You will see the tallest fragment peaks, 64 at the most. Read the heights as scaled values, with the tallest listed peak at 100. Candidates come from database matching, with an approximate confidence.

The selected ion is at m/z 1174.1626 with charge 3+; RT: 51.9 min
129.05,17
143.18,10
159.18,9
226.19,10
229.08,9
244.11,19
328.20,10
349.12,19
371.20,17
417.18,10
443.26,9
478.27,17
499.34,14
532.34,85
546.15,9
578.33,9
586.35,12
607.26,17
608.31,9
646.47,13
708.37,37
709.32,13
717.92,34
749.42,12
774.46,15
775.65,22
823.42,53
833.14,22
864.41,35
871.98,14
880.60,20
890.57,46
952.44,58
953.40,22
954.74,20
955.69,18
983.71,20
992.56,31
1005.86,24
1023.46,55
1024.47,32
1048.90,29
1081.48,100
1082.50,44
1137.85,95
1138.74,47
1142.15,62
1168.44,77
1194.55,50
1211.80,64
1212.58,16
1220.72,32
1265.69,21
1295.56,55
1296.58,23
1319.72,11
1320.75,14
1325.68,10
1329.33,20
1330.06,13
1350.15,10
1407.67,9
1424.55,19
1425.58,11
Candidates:
1. AAIDKSYDKPMVDDDDEGMETLEEDTEESSR | high
Modified residues: none | Share of listed intensity explained: 65% | Cleavages seen: 23 of 30 | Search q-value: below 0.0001 | Protein match: Partitioning defective 3 homolog (Pard3, Q99NH2) | Residues: 923-953 | Species: Mus musculus | Precursor neutral mass: 3519.466 Da
Labelled peaks:
- b2, 143.18
- y2-H2O, 244.11
- y3, 349.12
- b4, 371.20
- y4, 478.27
- b5, 499.34
- b6, 586.35
- y5, 607.26
- y5 isotope, 608.31
- y6, 708.37
- y6 isotope, 709.32
- b13++, 717.92
- b7, 749.42
- b14++, 775.65
- y7, 823.42
- b15++, 833.14
- b8, 864.41
- b16++, 890.57
- y8, 952.44
- y8 isotope, 953.40
- b18++, 983.71
- b9, 992.56
- b19++, 1048.90
- y9, 1081.48
- y9 isotope, 1082.50
- y20-H2O++, 1142.15
- precursor-H2O+++, 1168.44
- y10, 1194.55
- b22-H2O++, 1211.80
- b22++ or b11, 1220.72
- y11, 1295.56
- y11 isotope, 1296.58
- b12, 1319.72
- y23++, 1329.33
- y12, 1424.55
- y12 isotope, 1425.58

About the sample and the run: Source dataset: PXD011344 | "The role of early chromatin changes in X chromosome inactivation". The sample was sourced from Mus musculus. Experimental condition: strain: TX1072 female embryonic stem cell line or derived clone; material: embryonic stem cell nuclear extract; extract: anti-FLAG immunoprecipitation, on-bead digest. The protease used was trypsin. Spectra were acquired by HCD fragmentation; the instrument was Orbitrap Fusion. MS2 resolution: low (0.5 m/z tolerance).